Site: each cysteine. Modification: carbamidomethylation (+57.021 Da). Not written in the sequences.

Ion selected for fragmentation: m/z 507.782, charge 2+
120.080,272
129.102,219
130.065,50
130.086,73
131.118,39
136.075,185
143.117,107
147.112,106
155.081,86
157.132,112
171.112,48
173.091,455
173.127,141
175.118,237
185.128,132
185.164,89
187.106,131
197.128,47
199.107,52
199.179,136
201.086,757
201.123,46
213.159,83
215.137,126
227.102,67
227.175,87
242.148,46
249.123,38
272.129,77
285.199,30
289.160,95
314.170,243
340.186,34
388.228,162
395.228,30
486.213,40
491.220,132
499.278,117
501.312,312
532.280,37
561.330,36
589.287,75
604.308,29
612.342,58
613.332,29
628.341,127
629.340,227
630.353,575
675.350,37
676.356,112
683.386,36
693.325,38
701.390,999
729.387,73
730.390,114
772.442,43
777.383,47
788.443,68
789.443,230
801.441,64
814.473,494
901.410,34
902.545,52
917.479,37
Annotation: y1 at 175.12, y2 at 289.16, y3 at 388.23, y4 at 501.31, y5 at 630.35, y6 at 701.39, y7 at 814.47, b2 at 201.09, b3 at 314.17, y5-H2O at 612.34, y5-NH3 at 613.33, y6-H2O at 683.39, a2 at 173.09, int. IA-CO at 157.13, int. IA at 185.13, int. LV-CO at 185.16, int. LV at 213.16
Proposed peptide: AEIAELVNR (confidence 99%)
Formula: C43H75N13O15
Monoisotopic mass: 1013.5506 Da
Share of listed intensity explained: 55%
Bonds covered: 7 of 8
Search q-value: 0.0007
Protein: RING-type domain-containing protein (CELE_T20F5.6, P91482)
Protein positions: 672-680
Precursor neutral mass: 1013.549 Da

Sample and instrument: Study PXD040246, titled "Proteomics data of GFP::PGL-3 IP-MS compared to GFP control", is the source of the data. Source species: Caenorhabditis elegans. The proteins had been digested by trypsin. The mass spectrometer used was Orbitrap Exploris 480, with HCD as the fragmentation method.